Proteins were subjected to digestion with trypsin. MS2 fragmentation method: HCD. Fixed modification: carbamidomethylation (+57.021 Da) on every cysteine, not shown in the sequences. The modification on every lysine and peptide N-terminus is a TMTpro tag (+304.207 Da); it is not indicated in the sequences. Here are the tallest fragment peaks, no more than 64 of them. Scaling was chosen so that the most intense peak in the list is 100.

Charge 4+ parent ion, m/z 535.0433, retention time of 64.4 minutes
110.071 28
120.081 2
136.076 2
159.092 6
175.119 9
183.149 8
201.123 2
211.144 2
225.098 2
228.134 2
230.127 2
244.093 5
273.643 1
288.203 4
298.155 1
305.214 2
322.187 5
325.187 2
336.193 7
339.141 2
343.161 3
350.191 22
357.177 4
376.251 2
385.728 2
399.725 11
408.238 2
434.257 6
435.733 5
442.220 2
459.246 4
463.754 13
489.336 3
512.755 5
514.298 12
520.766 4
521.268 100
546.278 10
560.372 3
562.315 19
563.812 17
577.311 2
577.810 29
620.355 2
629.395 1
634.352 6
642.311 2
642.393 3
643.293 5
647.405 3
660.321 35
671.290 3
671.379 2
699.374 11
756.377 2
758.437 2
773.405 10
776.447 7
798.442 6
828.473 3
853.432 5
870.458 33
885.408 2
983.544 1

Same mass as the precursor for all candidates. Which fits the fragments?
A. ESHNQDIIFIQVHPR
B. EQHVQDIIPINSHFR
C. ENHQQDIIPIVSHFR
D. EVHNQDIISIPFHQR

(B)
Ion types: b and y; matched: 2 for A, 21 for B, 8 for C and 2 for D.

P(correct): 0.99
Ions assigned: {"H immonium": 110.071, "F immonium": 120.081, "y1": 175.119, "int. IP-CO": 183.149, "int. IP": 211.144, "int. SH": 225.098, "int. VQ": 228.134, "y3++": 230.127, "int. QD": 244.093, "y4++": 273.643, "tag ion": 305.214, "y2": 322.187, "int. PIN": 325.187, "int. NSH": 339.141, "int. VQD": 343.161, "b3++": 350.191, "int. QDI": 357.177, "b4++": 399.725, "b1": 434.257, "y7++": 435.733, "y3-NH3": 442.220, "y3": 459.246, "b5++": 463.754, "b6-NH3++": 512.755, "b6++": 521.268, "y4": 546.278, "b2": 562.315, "b7++": 577.810, "b8++": 634.352, "y5-H2O": 642.311, "y5-NH3": 643.293, "y5": 660.321, "a3": 671.379, "b3": 699.374, "y6-NH3": 756.377, "y6": 773.405, "b4": 798.442, "y7-NH3": 853.432, "y7": 870.458, "y8": 983.544}